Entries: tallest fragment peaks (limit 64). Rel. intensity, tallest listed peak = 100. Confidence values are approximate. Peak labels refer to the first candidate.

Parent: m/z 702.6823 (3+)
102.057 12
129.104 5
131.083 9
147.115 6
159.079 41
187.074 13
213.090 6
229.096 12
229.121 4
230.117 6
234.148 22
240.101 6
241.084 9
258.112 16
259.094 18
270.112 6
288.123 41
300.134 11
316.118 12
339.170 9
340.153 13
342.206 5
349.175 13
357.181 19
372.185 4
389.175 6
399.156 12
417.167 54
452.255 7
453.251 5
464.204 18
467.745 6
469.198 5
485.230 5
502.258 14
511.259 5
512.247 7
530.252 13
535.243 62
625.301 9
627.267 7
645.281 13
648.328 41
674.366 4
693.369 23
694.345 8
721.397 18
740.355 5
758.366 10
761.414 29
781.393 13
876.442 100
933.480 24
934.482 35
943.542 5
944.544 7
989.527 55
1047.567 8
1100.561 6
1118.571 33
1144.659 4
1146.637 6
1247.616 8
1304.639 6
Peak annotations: y5 = 625.301; y7 = 781.393; b2 = 229.096; b3 = 300.134; y8-H2O = 876.442; immonium E = 102.057
ID: NNAIFQHEGSNLGVTDSFR
Assignment confidence: low

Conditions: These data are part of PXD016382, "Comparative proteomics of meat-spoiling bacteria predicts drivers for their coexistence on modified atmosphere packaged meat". Experimental condition: material: bacterial cells; medium: meat simulation medium; time: exponential growth phase. Proteolytic enzyme: trypsin. Tandem mass spectra were obtained on Q Exactive HF-X by means of HCD fragmentation.